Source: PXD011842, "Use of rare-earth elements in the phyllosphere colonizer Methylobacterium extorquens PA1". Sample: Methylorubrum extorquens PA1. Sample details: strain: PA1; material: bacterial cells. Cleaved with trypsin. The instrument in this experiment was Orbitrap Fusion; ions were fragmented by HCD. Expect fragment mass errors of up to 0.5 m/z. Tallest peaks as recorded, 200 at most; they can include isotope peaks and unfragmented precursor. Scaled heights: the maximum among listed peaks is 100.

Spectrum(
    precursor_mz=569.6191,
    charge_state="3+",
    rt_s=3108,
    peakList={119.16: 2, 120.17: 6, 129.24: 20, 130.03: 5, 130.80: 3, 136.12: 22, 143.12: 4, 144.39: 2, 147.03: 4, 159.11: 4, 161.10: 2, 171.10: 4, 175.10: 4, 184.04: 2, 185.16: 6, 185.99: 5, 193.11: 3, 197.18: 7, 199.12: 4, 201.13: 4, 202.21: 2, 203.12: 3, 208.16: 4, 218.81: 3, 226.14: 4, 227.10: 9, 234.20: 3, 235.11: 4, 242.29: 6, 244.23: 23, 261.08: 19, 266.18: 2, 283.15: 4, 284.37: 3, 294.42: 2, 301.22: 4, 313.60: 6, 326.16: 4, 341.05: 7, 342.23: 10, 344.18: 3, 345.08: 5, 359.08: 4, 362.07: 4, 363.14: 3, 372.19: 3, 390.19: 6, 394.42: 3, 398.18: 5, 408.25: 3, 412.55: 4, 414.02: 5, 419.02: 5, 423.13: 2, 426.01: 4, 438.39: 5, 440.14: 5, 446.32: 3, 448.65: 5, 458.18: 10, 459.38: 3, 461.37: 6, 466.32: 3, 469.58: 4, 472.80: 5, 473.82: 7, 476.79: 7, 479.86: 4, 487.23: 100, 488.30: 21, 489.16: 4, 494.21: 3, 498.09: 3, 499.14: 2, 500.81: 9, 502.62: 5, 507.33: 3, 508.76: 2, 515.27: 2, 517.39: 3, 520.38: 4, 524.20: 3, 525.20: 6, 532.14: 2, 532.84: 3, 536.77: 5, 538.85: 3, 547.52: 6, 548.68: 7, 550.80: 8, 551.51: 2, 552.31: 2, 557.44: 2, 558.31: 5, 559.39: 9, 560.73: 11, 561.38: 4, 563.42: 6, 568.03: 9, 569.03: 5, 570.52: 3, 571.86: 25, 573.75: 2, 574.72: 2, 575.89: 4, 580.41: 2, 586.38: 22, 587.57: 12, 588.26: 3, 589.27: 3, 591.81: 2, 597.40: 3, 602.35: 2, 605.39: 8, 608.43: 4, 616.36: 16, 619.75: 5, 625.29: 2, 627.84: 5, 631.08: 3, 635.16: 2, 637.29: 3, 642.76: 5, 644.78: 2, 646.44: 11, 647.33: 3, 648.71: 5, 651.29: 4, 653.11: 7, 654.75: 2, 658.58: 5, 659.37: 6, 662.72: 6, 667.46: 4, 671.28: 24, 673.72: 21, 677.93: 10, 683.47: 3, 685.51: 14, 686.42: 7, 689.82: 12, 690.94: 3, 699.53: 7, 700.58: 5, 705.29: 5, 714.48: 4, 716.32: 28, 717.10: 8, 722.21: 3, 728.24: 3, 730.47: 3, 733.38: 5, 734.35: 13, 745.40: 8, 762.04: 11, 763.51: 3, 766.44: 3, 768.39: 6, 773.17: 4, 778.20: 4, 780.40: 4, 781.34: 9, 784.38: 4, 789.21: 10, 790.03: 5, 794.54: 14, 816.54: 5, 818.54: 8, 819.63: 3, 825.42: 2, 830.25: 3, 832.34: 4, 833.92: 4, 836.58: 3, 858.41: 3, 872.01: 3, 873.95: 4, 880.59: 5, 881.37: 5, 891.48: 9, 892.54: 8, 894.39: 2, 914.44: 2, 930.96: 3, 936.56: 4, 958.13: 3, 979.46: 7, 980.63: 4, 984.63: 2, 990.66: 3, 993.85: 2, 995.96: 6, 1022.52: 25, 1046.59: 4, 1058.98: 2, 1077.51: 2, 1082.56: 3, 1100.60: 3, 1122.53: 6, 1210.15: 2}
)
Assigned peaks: y2 +NK (261.08); y4 +PE (487.23); y5 +V (586.38); y6 +V (685.51); y7 +M (816.54); y9 +DD (1046.59); y11^2+ +GK (616.36); y12^2+ +F (689.82); y15^2+ +GIS (818.54); b3 +AGI (242.29); b9 (891.48); b10 +M (1022.52); b2 or y1-18 (129.24); y4^2+ or y2-17 (244.23); imm. F (120.17); y4 isotope (488.30); y6 isotope (686.42)
Proposed sequence: AGISFGKDDMVVPENK (0.99)
Modifications: none | Monoisotopic mass: 1705.8345 Da | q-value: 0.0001 | Source protein: DNA-directed RNA polymerase subunit beta' (rpoC, A9W8N9) | Residues: 645-660 | Neutral mass: 1705.835 Da